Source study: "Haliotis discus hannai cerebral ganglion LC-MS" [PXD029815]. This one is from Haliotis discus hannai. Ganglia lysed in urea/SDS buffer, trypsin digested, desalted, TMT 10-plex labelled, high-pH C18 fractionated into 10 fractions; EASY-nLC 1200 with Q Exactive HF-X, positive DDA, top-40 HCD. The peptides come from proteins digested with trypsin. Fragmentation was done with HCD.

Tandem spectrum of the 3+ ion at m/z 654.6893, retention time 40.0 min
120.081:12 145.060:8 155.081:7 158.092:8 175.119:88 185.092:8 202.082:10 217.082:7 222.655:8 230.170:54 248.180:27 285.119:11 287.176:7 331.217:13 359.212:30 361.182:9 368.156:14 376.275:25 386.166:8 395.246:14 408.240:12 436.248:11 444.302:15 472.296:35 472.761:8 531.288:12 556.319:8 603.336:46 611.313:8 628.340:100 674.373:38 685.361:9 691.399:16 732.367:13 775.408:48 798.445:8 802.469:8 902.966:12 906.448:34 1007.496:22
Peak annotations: y1 at 175.119, y2 at 331.217, y3 at 444.302, y3^2 at 222.655, y4^2 at 287.176, y6^2 at 408.240, y7^2 at 472.761, b5 at 802.469, y1-NH3 at 158.092, y4-NH3 at 556.319, y5-NH3 at 685.361, y6-NH3 at 798.445, b6-H2O^2 at 436.248, tag ion at 230.170
Peptide: ELMAK(tmt)SEELEELRR, 0.99
Molecular formula: C80[13C]4H145N22[15N]O28S
Calculated monoisotopic mass: 1961.0455 Da
Intensity explained: 31%
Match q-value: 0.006
Source protein: Paramyosin (A0A286QYA2)